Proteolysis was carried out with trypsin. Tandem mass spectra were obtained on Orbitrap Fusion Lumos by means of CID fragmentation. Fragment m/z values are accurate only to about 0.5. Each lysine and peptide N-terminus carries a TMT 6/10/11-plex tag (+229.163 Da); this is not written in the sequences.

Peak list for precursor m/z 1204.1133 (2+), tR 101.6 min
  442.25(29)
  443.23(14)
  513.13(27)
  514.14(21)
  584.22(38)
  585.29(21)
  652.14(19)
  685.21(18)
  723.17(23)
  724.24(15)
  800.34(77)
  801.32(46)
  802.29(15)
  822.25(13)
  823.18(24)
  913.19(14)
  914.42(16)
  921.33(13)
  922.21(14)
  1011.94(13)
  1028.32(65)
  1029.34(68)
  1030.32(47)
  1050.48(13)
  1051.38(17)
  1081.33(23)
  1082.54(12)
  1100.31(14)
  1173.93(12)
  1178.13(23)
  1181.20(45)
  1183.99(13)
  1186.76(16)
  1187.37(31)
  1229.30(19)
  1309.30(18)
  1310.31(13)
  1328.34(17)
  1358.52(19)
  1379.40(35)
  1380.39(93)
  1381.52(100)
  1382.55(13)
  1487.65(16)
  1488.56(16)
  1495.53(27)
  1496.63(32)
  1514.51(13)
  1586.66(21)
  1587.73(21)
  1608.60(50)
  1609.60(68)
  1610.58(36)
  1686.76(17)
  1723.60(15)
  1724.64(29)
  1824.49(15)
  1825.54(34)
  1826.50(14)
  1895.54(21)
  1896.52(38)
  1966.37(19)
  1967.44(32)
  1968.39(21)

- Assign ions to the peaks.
  y6 652.14 | y7 723.17 | y8 822.25 | y9 921.33 | y10 1050.48 | y13 1379.40 | b2 442.25 | b3 513.13 | b4 584.22 | b5 685.21 | b6 800.34 | b7 913.19 | b8 1028.32 | b9-H2O 1081.33 | b6 M+1 801.32

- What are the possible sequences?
  VLAATDLDAEEEVVAGEFGSR (99%)

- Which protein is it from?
  General transcription and DNA repair factor IIH helicase/translocase subunit XPB (ERCC3, P19447), residues 716 to 736.

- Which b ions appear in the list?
  b2, b3, b4, b5, b6, b7 and b8.

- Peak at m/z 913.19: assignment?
  The signal at m/z 913.19 corresponds to b7, namely the first 7 residues (VLAATDL), charge 1+.

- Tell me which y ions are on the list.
  y6, y7, y8, y9, y10 and y13.